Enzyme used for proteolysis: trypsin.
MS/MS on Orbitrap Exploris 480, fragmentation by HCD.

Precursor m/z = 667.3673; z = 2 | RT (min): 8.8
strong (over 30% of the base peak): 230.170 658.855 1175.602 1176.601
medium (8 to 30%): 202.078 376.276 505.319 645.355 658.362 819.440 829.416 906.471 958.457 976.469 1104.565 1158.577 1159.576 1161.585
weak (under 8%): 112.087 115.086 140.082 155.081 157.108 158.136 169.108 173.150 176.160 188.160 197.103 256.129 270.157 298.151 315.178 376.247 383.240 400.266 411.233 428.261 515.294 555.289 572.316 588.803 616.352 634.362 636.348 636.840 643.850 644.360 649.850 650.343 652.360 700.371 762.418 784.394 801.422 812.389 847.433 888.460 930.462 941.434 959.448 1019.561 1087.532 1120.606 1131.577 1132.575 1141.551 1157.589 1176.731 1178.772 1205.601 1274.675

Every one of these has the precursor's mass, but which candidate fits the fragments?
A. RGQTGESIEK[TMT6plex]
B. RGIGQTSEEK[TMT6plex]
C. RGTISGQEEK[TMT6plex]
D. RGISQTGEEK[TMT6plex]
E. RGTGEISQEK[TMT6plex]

Answer: C
Matched b and y ions by option: 5 for A, 7 for B, 15 for C, 7 for D and 7 for E.

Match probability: 0.99
Peak labels:
- imm. R-NH3, 112.087
- b2-NH3, 197.103
- whole tag, 230.170
- b3-NH3, 298.151
- b3, 315.178
- y1, 376.276
- a4, 400.266
- b4-NH3, 411.233
- b4, 428.261
- y2, 505.319
- b5, 515.294
- b6-NH3, 555.289
- b6, 572.316
- y3-H2O, 616.352
- y3, 634.362
- precursor-H2O²⁺, 658.362
- precursor-NH3²⁺, 658.855
- b7, 700.371
- y4, 762.418
- a8, 801.422
- b8-NH3, 812.389
- y5, 819.440
- b8, 829.416
- y6-H2O, 888.460
- y6, 906.471
- a9, 930.462
- b9-NH3, 941.434
- b9, 958.457
- y7, 1019.561
- y8, 1120.606